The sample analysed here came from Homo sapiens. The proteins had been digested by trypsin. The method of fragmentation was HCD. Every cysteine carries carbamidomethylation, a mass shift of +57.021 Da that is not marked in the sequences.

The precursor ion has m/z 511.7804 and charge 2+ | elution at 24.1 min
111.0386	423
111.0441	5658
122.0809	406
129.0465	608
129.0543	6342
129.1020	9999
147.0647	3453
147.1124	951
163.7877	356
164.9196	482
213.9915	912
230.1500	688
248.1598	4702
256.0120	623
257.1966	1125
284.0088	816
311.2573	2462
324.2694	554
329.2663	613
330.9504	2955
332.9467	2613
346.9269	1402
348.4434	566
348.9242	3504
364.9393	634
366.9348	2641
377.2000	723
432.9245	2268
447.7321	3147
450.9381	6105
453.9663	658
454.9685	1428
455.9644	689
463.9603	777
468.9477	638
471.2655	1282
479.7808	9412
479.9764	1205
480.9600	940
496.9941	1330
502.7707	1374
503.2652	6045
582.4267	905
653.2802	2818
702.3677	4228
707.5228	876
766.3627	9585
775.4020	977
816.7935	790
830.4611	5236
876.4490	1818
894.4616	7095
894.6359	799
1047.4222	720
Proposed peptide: KKIEM(ox)ETK (99%)
Modified residues: oxidation on M5 | Chemical formula: C43H79N11O15S | Intensity explained: 54% | Bonds covered: 6 of 7 | Protein's organism: Homo sapiens | Precursor neutral mass: 1021.546 Da
What each peak is: 129.1020 [y1-H2O]; 147.1124 [y1]; 230.1500 [y2-H2O]; 248.1598 [y2]; 257.1966 [b2]; 377.2000 [y3]; 447.7321 [y7++]; 479.7808 [precursor-CH4SO++]; 502.7707 [precursor-H2O++]; 503.2652 [precursor-NH3++]; 653.2802 [y5]; 702.3677 [y6-CH4SO]; 766.3627 [y6]; 775.4020 [b6]; 830.4611 [y7-CH4SO]; 876.4490 [b7]; 894.4616 [y7]